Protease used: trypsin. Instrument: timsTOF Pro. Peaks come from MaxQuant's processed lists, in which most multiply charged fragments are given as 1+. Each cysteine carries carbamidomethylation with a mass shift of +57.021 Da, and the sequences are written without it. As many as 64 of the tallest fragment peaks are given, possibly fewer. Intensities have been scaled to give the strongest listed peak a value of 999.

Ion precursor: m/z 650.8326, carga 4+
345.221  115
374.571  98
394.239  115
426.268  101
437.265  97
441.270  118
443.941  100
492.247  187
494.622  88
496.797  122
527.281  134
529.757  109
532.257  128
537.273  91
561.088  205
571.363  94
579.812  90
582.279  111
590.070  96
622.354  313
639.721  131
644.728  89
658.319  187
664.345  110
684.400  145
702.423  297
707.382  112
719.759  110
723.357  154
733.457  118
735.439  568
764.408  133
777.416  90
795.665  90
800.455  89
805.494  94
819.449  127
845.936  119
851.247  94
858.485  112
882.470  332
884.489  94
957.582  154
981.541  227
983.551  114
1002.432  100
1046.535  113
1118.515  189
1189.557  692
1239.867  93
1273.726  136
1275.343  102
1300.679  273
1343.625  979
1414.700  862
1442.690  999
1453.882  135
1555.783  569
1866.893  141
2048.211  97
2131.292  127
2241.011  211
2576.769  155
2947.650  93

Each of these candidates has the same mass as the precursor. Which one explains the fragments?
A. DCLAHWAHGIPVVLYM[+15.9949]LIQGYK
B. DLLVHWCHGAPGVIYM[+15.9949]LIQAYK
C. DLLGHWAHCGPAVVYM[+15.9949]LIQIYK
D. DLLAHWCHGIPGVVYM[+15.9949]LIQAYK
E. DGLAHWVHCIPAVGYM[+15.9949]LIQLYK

Choice B, DLLVHWCHGAPGVIYM[+15.9949]LIQAYK. Series b and y, matched ions: 1 for A, 12 for B, 0 for C, 6 for D and 2 for E.

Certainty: 99%
Assignments: 426.268 [internal LIQA]; 441.270 [b4]; 492.247 [y4-NH3]; 537.273 [internal IYM[+15.9949]L]; 579.812 [y9(2+)]; 622.354 [y5]; 735.439 [y6]; 764.408 [b6]; 882.470 [y7]; 981.541 [y8-CH4SO]; 1046.535 [b18(2+)]; 1118.515 [b9]; 1189.557 [b10]; 1343.625 [b12]; 1414.700 [a13]; 1442.690 [b13]; 1555.783 [b14]